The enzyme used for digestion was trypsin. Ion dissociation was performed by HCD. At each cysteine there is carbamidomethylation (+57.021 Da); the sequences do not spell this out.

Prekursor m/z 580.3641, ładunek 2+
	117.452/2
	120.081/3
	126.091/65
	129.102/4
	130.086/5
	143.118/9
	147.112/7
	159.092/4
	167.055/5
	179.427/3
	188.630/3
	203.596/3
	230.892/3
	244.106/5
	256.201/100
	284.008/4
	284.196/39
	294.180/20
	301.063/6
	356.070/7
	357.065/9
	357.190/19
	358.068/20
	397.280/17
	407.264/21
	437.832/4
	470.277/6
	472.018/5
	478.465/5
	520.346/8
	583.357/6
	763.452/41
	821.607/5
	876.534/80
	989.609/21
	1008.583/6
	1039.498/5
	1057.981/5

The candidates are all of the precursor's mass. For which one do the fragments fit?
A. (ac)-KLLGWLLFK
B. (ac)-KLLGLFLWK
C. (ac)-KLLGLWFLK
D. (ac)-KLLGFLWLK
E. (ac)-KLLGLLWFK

Final answer: A, (ac)-KLLGWLLFK. Number of matched b and y ions: 9 for A, 6 for B, 7 for C, 6 for D and 7 for E.

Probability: 85%
Other possibilities: K(ac)LLGWLLFK (prob. 15%)
Peaks accounted for (first sequence): imm F at 120.081 | y(1)-H2O at 129.102 | y(1)-NH3 at 130.086 | a(1) at 143.118 | y(1) at 147.112 | imm W at 159.092 | internal-GW at 244.106 | a(2) at 256.201 | b(2) at 284.196 | y(2) at 294.180 | internal-LGW at 357.190 | b(3) at 397.280 | y(3) at 407.264 | internal-LLGW at 470.277 | y(4) at 520.346 | y(6) at 763.452 | y(7) at 876.534 | y(8) at 989.609